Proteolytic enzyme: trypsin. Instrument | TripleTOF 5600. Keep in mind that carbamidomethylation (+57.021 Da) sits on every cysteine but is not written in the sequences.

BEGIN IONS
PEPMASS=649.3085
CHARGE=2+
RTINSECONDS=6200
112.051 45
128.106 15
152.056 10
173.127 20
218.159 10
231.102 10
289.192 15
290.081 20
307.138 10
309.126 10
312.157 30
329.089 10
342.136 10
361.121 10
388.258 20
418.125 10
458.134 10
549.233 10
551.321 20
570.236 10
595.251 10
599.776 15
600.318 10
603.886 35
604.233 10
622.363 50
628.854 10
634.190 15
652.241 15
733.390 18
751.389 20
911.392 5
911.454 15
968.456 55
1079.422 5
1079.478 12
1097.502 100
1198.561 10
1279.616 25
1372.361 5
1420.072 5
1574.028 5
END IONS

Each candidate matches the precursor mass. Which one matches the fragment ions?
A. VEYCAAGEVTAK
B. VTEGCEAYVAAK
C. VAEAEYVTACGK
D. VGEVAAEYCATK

Option B. Matching b and y ions: 2 for A, 9 for B, 2 for C and 2 for D.

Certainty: secure
Fragment ions: 173.127 (a2) | 289.192 (y3) | 290.081 (CE internal) | 312.157 (b3-H2O) | 361.121 (CEA internal) | 388.258 (y4) | 551.321 (y5) | 599.776 (y11++) | 622.363 (y6) | 733.390 (y7-H2O) | 751.389 (y7) | 968.456 (y9) | 1079.478 (y10-H2O) | 1097.502 (y10) | 1198.561 (y11)